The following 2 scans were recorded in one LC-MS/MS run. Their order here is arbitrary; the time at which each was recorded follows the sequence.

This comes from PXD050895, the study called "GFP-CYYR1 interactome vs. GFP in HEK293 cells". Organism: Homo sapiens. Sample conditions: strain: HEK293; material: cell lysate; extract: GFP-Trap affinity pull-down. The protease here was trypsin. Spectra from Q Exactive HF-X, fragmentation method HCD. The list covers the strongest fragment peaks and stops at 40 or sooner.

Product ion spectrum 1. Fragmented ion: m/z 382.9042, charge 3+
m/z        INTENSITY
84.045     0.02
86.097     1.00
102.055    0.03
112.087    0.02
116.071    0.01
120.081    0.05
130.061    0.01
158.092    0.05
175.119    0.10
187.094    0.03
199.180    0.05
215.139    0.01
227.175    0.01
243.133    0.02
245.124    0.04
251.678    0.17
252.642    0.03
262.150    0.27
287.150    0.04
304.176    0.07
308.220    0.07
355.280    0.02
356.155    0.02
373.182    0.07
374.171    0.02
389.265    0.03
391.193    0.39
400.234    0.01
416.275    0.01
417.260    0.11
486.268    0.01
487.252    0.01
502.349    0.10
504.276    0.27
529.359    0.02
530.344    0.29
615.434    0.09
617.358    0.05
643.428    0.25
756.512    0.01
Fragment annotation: imm E-H2O (84.05), imm L/I (86.10), imm E (102.06), imm R-NH3 (112.09), imm F (120.08), y1-NH3 (158.09), y1 (175.12), y3-H2O^2 (187.09), int. LI-CO (199.18), int. IE-CO (215.14), int. LI (227.18), int. IE (243.13), y2-NH3 (245.12), y4^2 (252.64), y2 (262.15), b2-NH3 (287.15), b2 (304.18), y3-H2O (373.18), y3-NH3 (374.17), a3 (389.27), y3 (391.19), b3-NH3 (400.23), b3 (417.26), y4-H2O (486.27), y4-NH3 (487.25), a4 (502.35), y4 (504.28), b4 (530.34), a5 (615.43), y5 (617.36), b5 (643.43), b6 (756.51)
Proposed sequence: FRLILIESR
Estimated confidence: 0.99
Elution time: 59.2 minutes

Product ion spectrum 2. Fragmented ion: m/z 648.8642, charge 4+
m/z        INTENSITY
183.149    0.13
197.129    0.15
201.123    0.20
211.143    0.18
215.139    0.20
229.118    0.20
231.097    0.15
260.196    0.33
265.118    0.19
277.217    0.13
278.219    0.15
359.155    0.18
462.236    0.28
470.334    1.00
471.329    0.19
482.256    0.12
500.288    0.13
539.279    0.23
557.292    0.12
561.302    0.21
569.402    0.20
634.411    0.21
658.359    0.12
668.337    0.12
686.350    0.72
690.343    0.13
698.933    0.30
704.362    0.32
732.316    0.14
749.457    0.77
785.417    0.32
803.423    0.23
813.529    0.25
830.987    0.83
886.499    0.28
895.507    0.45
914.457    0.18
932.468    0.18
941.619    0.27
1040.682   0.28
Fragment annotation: int. PL-CO (183.15), int. VP (197.13), int. VE-CO (201.12), int. PL (211.14), a2 (215.14), int. VE (229.12), int. TE (231.10), y2 (260.20), int. YT (265.12), int. TEQ (359.16), int. KEGF (462.24), y4 (470.33), b4-H2O (482.26), b5-H2O (539.28), b5 (557.29), y5 (569.40), y11^2 (634.41), b6-H2O (686.35), y12^2 (698.93), b6 (704.36), y13^2 (749.46), b7-H2O (785.42), b7 (803.42), y7 (813.53), y14^2 (830.99), y15-H2O^2 (886.50), y15^2 (895.51), b8-H2O (914.46), b8 (932.47), y8 (941.62), y9 (1040.68)
Proposed sequence: ELKEGFVEYTEQVVKLMVPLLK
Estimated confidence: 0.99
Elution time: 104.8 minutes